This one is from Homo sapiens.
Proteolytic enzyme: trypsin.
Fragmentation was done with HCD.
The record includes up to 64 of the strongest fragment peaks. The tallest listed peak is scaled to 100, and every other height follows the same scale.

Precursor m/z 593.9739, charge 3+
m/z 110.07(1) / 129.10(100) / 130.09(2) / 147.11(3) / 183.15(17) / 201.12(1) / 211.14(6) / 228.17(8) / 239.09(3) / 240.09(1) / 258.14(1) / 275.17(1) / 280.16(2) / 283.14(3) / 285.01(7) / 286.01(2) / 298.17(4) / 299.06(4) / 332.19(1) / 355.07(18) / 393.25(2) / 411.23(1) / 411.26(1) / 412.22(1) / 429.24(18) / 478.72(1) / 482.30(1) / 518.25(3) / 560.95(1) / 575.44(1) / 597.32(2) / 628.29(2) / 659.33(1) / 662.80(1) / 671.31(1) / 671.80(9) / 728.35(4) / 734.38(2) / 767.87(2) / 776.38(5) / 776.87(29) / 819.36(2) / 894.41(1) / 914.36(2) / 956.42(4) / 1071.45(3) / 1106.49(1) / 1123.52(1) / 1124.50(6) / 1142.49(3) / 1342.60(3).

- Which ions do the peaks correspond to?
  147.11 [y1 +K]; 275.17 [y2 +Q]; 332.19 [y3 +G]; 429.24 [y4 +P]; 659.33 [y6 +TQ[+0.9840]]; 819.36 [y7 +C[+57.0215]]; 956.42 [y8 +H]; 478.72 [y8²⁺]; 1071.45 [y9 +D]; 1142.49 [y10 +A]; 628.29 [y11²⁺ +L]; 1342.60 [y12 +S]; 671.80 [y12²⁺]; 728.35 [y13²⁺ +I]; 776.87 [y14²⁺ +P]; 518.25 [y14³⁺]; 560.95 [y15³⁺ +K]; 228.17 [b2 +VK]; 129.10 [y1-H2O]; 130.09 [y1-NH3]; 258.14 [y2-NH3]; 411.23 [y4-H2O]; 412.22 [y4-NH3]; 662.80 [y12-H2O²⁺]; 767.87 [y14-H2O²⁺]; 211.14 [b2-NH3]; 280.16 [internal-PIS-H2O]; 283.14 [internal-PGQ]; 298.17 [internal-PIS]; 411.26 [internal-PISL]; 482.30 [internal-PISLA]; 597.32 [internal-PISLAD]; 110.07 [imm. H]

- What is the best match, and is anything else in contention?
  VKPISLADHC[+57.0215]TQ[+0.9840]PGQK (prob. 0.99)